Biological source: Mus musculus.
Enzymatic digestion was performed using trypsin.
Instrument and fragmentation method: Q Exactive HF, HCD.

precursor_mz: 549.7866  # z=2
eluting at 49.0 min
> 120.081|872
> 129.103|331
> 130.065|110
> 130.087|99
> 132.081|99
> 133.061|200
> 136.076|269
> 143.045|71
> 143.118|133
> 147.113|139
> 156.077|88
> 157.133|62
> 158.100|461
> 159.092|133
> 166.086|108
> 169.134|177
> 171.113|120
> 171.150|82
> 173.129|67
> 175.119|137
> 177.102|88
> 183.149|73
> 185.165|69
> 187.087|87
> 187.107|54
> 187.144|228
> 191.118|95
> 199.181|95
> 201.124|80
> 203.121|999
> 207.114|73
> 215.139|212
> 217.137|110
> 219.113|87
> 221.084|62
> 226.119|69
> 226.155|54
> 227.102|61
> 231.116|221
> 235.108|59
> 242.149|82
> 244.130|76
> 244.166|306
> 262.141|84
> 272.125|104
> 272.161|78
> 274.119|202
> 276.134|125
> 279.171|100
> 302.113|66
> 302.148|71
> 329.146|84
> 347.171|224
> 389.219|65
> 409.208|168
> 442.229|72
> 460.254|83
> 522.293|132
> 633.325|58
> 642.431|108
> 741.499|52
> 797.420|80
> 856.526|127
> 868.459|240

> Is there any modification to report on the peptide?
No, none to report.

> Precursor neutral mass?
1097.559 Da, i.e. (m/z − 1.00728) × 2.

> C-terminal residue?
The residue is lysine (K).

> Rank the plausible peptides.
MVAFQLFDK
Certainty: confident

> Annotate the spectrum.
a2+	203.121
imm. F	120.081
y1-H2O+	129.103
y7+	868.459
internal AFQ	347.171
b2+	231.116
y3+	409.208
y1+	147.113
y4+	522.293
y1-NH3+	130.087
y2+	262.141
internal AFQL	460.254
y6+	797.420
y2-H2O+	244.130
internal FQL	389.219
y5-NH3+	633.325

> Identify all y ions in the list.
y1, y2, y3, y4, y6 and y7.

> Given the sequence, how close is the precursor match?
The calculated m/z comes out at 549.7863, for an error of +0.6 ppm.